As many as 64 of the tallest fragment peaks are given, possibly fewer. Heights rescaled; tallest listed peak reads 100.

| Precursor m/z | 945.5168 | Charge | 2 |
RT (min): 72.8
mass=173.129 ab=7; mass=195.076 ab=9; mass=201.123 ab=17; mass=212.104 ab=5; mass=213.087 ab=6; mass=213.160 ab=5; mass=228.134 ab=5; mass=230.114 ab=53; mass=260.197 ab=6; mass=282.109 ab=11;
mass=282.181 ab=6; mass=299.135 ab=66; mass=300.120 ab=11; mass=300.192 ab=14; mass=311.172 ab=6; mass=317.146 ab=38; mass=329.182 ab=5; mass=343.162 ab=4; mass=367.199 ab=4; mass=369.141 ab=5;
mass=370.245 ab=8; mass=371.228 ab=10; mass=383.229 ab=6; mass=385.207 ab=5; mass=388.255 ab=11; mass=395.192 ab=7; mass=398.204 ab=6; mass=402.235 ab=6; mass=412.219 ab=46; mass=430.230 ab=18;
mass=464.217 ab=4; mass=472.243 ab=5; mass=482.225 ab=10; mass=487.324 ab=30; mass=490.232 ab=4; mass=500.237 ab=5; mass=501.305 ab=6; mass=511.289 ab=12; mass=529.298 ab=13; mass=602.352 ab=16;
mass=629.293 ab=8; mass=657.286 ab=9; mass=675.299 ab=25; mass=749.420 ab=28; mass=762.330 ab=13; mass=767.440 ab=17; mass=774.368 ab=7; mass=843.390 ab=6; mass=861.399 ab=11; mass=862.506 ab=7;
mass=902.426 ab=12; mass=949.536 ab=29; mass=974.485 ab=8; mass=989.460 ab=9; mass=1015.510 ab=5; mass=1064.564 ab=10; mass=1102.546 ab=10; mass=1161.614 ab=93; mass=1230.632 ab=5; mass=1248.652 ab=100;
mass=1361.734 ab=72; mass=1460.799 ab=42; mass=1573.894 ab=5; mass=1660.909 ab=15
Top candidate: TQSIVISPDSIFDVQIK (confidence 99%)
Modifications: none
Chemical formula: C85H140N20O28
Precursor error: +2.4 ppm
Share of listed intensity explained: 82%
Peak labels: 260.197: y2, 388.255: y3, 487.324: y4, 602.352: y5, 749.420: y6, 862.506: y7, 949.536: y8, 1064.564: y9, 1161.614: y10, 1248.652: y11, 1361.734: y12, 1460.799: y13, 1573.894: y14, 1660.909: y15, 230.114: b2, 317.146: b3, 430.230: b4, 529.298: b5, 370.245: y3-H2O, 371.228: y3-NH3, 1230.632: y11-H2O, 212.104: b2-H2O, 213.087: b2-NH3, 299.135: b3-H2O, 300.120: b3-NH3, 412.219: b4-H2O, 511.289: b5-H2O, 402.235: a4, 501.305: a5, 173.129: internal SI-CO, 201.123: internal SI, 213.160: internal IV, 228.134: internal VQ, 282.181: internal SIV-H2O, 300.192: internal SIV, 311.172: internal QSI-H2O, 329.182: internal QSI, 343.162: internal DVQ, 490.232: internal FDVQ, 675.299: internal PDSIFD

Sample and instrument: Protein digestion was performed with trypsin. Spectra from Q Exactive.